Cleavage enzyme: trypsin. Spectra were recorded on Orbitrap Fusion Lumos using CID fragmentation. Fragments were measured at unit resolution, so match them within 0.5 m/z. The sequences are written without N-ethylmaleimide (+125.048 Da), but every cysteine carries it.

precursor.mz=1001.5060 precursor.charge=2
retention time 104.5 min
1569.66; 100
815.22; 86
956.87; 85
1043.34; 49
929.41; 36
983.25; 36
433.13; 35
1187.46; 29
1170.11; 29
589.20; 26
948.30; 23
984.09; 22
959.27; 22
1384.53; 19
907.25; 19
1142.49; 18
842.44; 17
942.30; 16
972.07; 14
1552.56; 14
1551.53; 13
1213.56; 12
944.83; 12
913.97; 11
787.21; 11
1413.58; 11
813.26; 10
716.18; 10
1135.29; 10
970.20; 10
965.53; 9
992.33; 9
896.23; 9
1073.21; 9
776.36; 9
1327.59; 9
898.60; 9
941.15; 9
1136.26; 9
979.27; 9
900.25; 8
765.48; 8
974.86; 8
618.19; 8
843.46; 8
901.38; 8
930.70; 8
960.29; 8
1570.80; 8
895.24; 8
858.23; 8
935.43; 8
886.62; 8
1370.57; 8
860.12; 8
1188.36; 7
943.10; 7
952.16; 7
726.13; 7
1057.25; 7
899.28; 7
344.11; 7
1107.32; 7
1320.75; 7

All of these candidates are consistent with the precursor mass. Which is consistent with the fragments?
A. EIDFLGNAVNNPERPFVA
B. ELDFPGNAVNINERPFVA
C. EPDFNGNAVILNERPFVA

Which one? A, EIDFLGNAVNNPERPFVA.

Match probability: 0.99
Annotated peaks: y4 (433.13); y5 (589.20); y7 (815.22); y8 (929.41); y9 (1043.34); y10 (1142.49); y11 (1213.56); y12 (1327.59); y13 (1384.53); b5 (618.19); b9 (959.27); b11 (1187.46); b13 (1413.58); b14 (1569.66); b17²⁺ (956.87); b8-H2O (842.44); b9-NH3 (942.30); b14-NH3 (1552.56); precursor-H2O²⁺ (992.33); b8-H2O+i (843.46); b9+i (960.29); b11+i (1188.36); b14+i (1570.80)